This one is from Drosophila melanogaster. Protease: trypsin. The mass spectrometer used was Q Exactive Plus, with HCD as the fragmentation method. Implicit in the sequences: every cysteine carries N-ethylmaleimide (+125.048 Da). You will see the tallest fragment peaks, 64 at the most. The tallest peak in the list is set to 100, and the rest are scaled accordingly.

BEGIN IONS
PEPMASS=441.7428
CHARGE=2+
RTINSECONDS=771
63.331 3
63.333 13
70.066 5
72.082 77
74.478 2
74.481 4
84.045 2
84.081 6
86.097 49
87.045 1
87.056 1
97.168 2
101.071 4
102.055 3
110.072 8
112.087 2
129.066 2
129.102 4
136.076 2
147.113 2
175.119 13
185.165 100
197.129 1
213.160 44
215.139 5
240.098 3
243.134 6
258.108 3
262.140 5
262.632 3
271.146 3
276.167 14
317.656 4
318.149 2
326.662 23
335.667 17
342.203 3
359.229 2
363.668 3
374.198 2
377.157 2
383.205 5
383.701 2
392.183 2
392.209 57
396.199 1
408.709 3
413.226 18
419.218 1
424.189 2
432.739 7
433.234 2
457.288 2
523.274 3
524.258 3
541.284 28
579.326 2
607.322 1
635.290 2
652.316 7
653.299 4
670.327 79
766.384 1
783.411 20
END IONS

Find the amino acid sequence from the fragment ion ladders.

The neutral mass calculated from the precursor m/z 441.7428 and charge 2+ is 881.471 Da.

y ions: C-terminus first, starting mass water plus a proton (19.018):
y1 175.119: +156.101 = R
y2 276.167: +101.048 = T
y3 413.226: +137.059 = H
y4 541.284: +128.058 = Q
y5 670.327: +129.043 = E
y6 783.411: +113.084 = L/I
MH+ exceeds the last y ion by 99.07, corresponding to V

We read the b series from the N-terminus, starting from a proton (1.007):
b2 213.160: +212.153 = possibly L/I + V (order not shown)
b3 342.203: +129.043 = E
b5 607.322: +265.119 = possibly H + Q (order not shown)
Beyond the last b ion, up to the whole peptide (MH+, less water): 257.15 = possibly E + K, or R + T (order not shown)

matched_peptide = VLEQHTR; calculated_mass = 881.472 Da. The mass differences alone cannot distinguish L from I.

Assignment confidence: near certain
Peak assignments: a2 at 185.165; y5 at 670.327; V immonium at 72.082; y6++ at 392.209; L/I immonium at 86.097; b2 at 213.160; y4 at 541.284; y5-H2O++ at 326.662; y6 at 783.411; y3 at 413.226; y5++ at 335.667; y2 at 276.167; y1 at 175.119; H immonium at 110.072; p-H2O++ at 432.739; y5-H2O at 652.316; int. LE at 243.134; y4-H2O++ at 262.140; y6-H2O++ at 383.205; int. LE-CO at 215.139; y5-NH3 at 653.299; Q immonium at 101.071; y4++ at 271.146; b3 at 342.203; E immonium at 102.055; y4-H2O at 523.274; int. EQ-H2O at 240.098; int. EQ at 258.108; y4-NH3++ at 262.632; y4-NH3 at 524.258; E-H2O immonium at 84.045; p-NH3++ at 433.234; R-NH3 immonium at 112.087; y6-NH3++ at 383.701; a5 at 579.326; b5 at 607.322; y3-NH3 at 396.199; y6-NH3 at 766.384